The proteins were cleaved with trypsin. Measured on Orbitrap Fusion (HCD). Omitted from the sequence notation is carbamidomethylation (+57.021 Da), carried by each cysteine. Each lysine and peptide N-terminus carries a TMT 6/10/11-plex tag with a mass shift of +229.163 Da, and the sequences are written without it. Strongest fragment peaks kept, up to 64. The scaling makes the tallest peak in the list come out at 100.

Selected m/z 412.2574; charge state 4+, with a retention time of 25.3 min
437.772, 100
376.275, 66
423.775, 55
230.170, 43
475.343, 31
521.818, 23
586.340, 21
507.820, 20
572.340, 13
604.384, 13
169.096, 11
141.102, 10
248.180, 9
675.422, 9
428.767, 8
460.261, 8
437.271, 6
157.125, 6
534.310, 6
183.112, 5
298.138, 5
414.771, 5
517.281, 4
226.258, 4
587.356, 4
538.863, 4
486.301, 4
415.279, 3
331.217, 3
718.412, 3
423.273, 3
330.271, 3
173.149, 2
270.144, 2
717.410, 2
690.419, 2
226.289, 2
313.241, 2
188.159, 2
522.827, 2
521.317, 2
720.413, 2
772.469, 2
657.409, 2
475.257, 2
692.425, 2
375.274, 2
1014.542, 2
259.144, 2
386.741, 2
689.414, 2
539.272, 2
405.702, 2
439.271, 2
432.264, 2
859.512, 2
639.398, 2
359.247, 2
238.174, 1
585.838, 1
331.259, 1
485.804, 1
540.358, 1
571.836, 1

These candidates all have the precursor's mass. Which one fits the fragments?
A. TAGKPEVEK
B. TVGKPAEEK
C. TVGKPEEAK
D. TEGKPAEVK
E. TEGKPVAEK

D, peptide TEGKPAEVK.

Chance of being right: 99%
Matched peaks: 437.772 -> b4^2+ | 376.275 -> y1 | 230.170 -> cleaved tag | 475.343 -> y2 | 521.818 -> b6^2+ | 586.340 -> b7^2+ | 604.384 -> y3 | 169.096 -> int(PA) | 141.102 -> int(PA-28) | 675.422 -> y4 | 428.767 -> b4-18^2+ | 460.261 -> b2 | 298.138 -> int(PAE) | 517.281 -> b3 | 587.356 -> y3-17 | 486.301 -> b5^2+ | 331.217 -> b1 | 772.469 -> y5 | 657.409 -> y4-18 | 386.741 -> y5^2+ | 439.271 -> y8^3+ | 432.264 -> a2 | 359.247 -> y1-17 | 238.174 -> y2^2+